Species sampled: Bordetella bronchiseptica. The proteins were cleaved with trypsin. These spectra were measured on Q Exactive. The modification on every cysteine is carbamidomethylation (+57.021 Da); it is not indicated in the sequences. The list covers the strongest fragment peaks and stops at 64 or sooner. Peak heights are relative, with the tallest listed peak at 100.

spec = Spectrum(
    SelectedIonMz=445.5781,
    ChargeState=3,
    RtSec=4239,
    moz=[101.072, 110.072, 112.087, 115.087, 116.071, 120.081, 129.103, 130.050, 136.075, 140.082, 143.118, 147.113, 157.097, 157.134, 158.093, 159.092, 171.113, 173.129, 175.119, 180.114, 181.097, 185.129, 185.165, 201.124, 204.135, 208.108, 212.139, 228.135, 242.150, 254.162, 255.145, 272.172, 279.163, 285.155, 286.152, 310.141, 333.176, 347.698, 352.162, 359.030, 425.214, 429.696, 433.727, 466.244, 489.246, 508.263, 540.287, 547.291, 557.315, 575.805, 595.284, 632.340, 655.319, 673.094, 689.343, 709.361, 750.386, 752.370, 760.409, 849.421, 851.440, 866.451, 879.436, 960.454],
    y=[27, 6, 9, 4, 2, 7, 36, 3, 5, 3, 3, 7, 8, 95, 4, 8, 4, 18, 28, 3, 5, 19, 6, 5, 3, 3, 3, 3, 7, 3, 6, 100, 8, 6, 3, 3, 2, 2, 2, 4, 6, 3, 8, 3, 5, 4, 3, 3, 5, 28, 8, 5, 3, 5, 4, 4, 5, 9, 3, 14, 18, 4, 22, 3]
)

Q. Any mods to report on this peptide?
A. No, nothing to report.

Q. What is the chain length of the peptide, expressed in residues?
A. It contains 12 residues.

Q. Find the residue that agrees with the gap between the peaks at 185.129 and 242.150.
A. Gap of 57.021 observed, consistent with residue mass 57.021 for glycine (G).

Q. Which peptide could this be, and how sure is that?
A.
#1 ALGVQPPDREPR, confident, 99%

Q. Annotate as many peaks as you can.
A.
m/z 175.119: y1
m/z 272.172: y2
m/z 557.315: y4
m/z 279.163: y4²⁺
m/z 866.451: y7
m/z 433.727: y7²⁺
m/z 547.291: y9²⁺
m/z 575.805: y10²⁺
m/z 632.340: y11²⁺
m/z 185.129: b2
m/z 242.150: b3
m/z 158.093: y1-NH3
m/z 254.162: y2-H2O
m/z 255.145: y2-NH3
m/z 540.287: y4-NH3
m/z 655.319: y5-NH3
m/z 752.370: y6-NH3
m/z 849.421: y7-NH3
m/z 425.214: y7-NH3²⁺
m/z 489.246: y8-NH3²⁺
m/z 157.134: a2
m/z 129.103: internal GV-CO
m/z 143.118: internal LG-CO
m/z 157.097: internal GV
m/z 171.113: internal LG
m/z 228.135: internal VQ
m/z 285.155: internal GVQ
m/z 286.152: internal RE
m/z 310.141: internal PPD
m/z 466.244: internal PPDR
m/z 595.284: internal PPDRE
m/z 101.072: Q immonium
m/z 112.087: R-NH3 immonium

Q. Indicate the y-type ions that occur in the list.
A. y1, y2, y4, y7, y9, y10 and y11.